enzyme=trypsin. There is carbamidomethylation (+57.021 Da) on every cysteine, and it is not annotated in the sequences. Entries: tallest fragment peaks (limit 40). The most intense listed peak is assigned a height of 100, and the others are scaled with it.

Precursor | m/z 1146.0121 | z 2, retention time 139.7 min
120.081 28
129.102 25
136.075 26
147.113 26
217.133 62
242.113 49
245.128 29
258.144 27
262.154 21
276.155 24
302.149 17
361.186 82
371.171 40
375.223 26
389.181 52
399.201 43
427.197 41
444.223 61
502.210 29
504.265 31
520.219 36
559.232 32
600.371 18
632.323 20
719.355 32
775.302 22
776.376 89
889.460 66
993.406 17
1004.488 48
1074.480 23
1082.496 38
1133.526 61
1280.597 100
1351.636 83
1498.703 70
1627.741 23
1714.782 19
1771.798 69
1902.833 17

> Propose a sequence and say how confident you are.
SGPFMGSEFAFEDLGSQEVEK
Certainty: 99%

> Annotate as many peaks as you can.
120.081 (immonium F), 129.102 (y1-18), 147.113 (y1), 217.133 (int. PF-28), 242.113 (b3), 245.128 (int. PF), 258.144 (y2-18), 276.155 (y2), 302.149 (int. GPF), 361.186 (a4), 371.171 (b4-18), 375.223 (y3), 389.181 (b4), 502.210 (b5-18), 504.265 (y4), 520.219 (b5), 559.232 (b6-18), 632.323 (y5), 719.355 (y6), 775.302 (b8-18), 776.376 (y7), 889.460 (y8), 993.406 (b10-18), 1004.488 (y9), 1133.526 (y10), 1280.597 (y11), 1351.636 (y12), 1498.703 (y13), 1627.741 (y14), 1714.782 (y15), 1771.798 (y16), 1902.833 (y17)

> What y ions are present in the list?
y1, y2, y3, y4, y5, y6, y7, y8, y9, y10, y11, y12, y13, y14, y15, y16 and y17.

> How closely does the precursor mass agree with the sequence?
The calculated m/z is 1146.0123, so the error is -0.1 ppm.

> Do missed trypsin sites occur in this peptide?
There are none.

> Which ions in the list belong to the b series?
b3, b4 and b5.